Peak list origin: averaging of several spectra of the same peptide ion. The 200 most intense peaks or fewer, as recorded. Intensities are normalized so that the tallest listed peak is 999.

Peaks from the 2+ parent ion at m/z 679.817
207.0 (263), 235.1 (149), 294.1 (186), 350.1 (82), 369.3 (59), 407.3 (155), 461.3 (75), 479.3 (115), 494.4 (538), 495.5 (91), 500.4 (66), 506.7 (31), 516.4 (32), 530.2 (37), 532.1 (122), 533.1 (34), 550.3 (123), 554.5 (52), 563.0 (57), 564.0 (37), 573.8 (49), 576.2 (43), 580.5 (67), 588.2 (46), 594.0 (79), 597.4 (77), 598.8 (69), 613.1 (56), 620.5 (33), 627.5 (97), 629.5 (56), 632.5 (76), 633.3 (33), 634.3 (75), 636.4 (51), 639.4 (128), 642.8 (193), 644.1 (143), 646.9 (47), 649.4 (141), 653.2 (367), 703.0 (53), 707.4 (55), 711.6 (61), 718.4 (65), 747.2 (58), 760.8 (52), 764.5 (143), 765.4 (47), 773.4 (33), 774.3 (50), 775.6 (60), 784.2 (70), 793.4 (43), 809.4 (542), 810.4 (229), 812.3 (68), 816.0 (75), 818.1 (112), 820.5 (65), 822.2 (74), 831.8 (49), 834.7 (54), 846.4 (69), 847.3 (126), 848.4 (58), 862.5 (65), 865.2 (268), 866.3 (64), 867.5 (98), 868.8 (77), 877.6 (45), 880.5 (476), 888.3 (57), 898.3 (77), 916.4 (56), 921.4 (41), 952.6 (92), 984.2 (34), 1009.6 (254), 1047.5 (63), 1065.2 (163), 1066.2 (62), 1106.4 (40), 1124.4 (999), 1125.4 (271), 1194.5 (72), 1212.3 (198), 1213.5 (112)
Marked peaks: 207.0 a2, 235.1 b2, 294.1 y2, 350.1 b3, 407.3 y3, 461.3 b4-H2O, 479.3 b4, 494.4 y4, 495.5 y4 13C, 532.1 b5-H2O, 533.1 b5-H2O 13C, 550.3 b5, 627.5 y10-H2O++, 809.4 y6, 810.4 y6 13C, 847.3 b7-H2O, 848.4 b7-H2O 13C, 862.5 y7-H2O, 865.2 b7, 866.3 b7 13C, 880.5 y7, 952.6 b8, 1009.6 y8, 1047.5 b9-H2O, 1065.2 b9, 1066.2 b9 13C, 1124.4 y9, 1125.4 y9 13C, 1194.5 b10-H2O, 1212.3 b10, 1213.5 b10 13C
ID: SFDEAEWSLFK (confidence 0.99)
Modifications: none; Calculated monoisotopic mass: 1357.6190 Da; Intensity explained: 60%; Protein's organism: Schizosaccharomyces pombe; Stretches of unproven order: S1-F2, E6-W7

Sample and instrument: The sample was prepared from Schizosaccharomyces pombe. Ion dissociation was performed by CID. Fragment tolerance: 0.5 m/z.